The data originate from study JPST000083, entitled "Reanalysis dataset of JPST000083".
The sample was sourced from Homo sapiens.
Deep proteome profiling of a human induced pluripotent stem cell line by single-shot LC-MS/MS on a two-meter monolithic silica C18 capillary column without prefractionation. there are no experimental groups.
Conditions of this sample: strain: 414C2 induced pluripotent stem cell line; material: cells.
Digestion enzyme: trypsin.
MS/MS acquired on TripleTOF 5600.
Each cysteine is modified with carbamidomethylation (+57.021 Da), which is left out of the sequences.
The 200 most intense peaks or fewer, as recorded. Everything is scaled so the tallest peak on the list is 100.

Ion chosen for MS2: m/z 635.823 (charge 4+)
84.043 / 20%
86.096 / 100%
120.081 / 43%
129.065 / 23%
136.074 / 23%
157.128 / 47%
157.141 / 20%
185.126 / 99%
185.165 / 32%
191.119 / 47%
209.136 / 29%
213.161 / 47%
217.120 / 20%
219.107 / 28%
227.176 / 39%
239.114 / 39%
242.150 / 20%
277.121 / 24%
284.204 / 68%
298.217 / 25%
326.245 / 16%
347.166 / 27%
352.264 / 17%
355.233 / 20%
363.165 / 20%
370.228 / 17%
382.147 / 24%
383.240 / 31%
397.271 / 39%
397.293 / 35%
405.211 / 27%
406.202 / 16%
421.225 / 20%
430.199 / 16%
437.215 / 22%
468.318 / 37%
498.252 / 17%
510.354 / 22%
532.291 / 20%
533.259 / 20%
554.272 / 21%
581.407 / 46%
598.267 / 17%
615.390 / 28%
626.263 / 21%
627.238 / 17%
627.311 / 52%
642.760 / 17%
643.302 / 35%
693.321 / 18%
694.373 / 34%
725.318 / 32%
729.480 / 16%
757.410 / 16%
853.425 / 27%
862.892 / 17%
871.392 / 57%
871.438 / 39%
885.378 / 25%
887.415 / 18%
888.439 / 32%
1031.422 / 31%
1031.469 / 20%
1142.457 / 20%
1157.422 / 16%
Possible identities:
1) QILLLIDPSVFGEHSAGTEEGAEK, probability 60%
Measured neutral mass: 2539.263 Da
Assigned peaks: 533.259 [y5], 242.150 [b2], 355.233 [b3], 468.318 [b4], 581.407 [b5], 642.760 [y13-NH3^2], 86.096 [imm L/I], 120.081 [imm F]